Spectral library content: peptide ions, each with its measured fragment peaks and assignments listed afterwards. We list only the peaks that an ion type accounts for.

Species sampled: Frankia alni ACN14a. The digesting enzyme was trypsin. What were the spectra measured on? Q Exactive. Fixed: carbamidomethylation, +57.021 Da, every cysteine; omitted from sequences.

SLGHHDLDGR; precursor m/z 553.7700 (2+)
110.072 [52] = Imm-H, 112.087 [4] = Imm-R-NH3, 167.093 [21] = internal-GH-CO, 173.129 [35] = a2, 175.120 [15] = y1,
195.088 [19] = internal-GH, 201.123 [5] = b2, 232.141 [100] = y2, 356.673 [18] = y6++, 367.207 [23] = a4,
395.204 [19] = b4, 425.202 [23] = y7++, 453.711 [25] = y8++, 460.255 [20] = y4, 481.206 [5] = internal-HDLD,
504.271 [5] = a5, 510.259 [5] = y9++, 532.259 [4] = b5, 544.766 [16] = p-H2O++, 575.279 [32] = y5,
712.337 [65] = y6, 875.397 [15] = b8, 906.418 [14] = y8
Posterior probability: 0.99

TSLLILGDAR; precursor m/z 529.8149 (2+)
74.061 [5] = a1, 86.097 [100] = Imm-L/I, 143.118 [7] = internal-LG-CO, 158.092 [3] = y1-NH3, 161.092 [10] = a2,
171.077 [7] = b2-H2O, 171.114 [4] = internal-LG, 173.129 [7] = internal-SL-CO, 175.119 [22] = y1, 189.087 [15] = b2,
199.181 [15] = internal-LL-CO, 201.123 [5] = internal-SL, 227.176 [12] = internal-LL, 246.156 [54] = y2, 284.161 [38] = b3-H2O,
302.171 [20] = b3, 314.207 [3] = internal-SLL, 387.258 [4] = a4, 397.246 [4] = b4-H2O, 415.255 [8] = b4,
418.205 [18] = y4, 510.329 [2] = b5-H2O, 644.374 [40] = y6, 757.457 [25] = y7, 870.539 [7] = y8
Posterior probability: 0.99